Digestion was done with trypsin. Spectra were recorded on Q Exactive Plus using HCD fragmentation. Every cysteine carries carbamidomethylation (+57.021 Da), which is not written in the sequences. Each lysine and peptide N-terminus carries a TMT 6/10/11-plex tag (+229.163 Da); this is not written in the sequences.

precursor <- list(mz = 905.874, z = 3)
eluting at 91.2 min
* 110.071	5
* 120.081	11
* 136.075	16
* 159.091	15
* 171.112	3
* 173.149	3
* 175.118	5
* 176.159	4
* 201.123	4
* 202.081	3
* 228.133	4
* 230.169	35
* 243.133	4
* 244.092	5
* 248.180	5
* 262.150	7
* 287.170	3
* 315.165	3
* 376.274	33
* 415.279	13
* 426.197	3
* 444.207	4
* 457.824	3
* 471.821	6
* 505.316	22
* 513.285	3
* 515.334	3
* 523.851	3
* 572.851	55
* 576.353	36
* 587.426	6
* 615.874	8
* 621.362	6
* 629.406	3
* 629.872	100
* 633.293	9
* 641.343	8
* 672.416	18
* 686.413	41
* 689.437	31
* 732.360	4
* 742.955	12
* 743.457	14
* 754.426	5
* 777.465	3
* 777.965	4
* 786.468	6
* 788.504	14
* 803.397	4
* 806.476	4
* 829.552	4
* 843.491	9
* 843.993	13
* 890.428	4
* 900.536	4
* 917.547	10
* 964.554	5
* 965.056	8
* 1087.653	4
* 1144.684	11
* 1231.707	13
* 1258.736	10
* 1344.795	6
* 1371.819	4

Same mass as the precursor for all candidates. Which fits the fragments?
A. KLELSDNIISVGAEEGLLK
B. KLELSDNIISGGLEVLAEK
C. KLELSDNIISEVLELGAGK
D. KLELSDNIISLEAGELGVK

Option B: KLELSDNIISGGLEVLAEK. Matches (b and y ions) = 20 for A, 24 for B, 18 for C and 17 for D.

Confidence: very high, 99%
Peak labels: 376.274 y1 +K, 505.316 y2 +E, 576.353 y3 +A, 689.437 y4 +L, 788.504 y5 +V, 917.547 y6 +E, 1087.653 y8 +GL, 1231.707 y10 +SG, 1344.795 y11 +I, 587.426 b1 +K, 829.552 b3 +LE, 415.279 b3²⁺, 471.821 b4²⁺ +L, 515.334 b5²⁺ +S, 1144.684 b6 +D, 572.851 b6²⁺, 1258.736 b7 +N, 629.872 b7²⁺, 1371.819 b8 +I, 686.413 b8²⁺, 742.955 b9²⁺ +I, 786.468 b10²⁺ +S, 843.491 b12²⁺ +GG, 964.554 b14²⁺ +LE, 672.416 y4-NH3, 621.362 b7-NH3²⁺, 777.465 b10-H2O²⁺, 777.965 b10-NH3²⁺, 171.112 internal GL, 201.123 internal LS, 202.081 internal SGG, 228.133 internal NI, 243.133 internal LE, 315.165 internal ISGG, 230.169 intact tag, 743.457 b9²⁺ 13C, 843.993 b12²⁺ 13C, 965.056 b14²⁺ 13C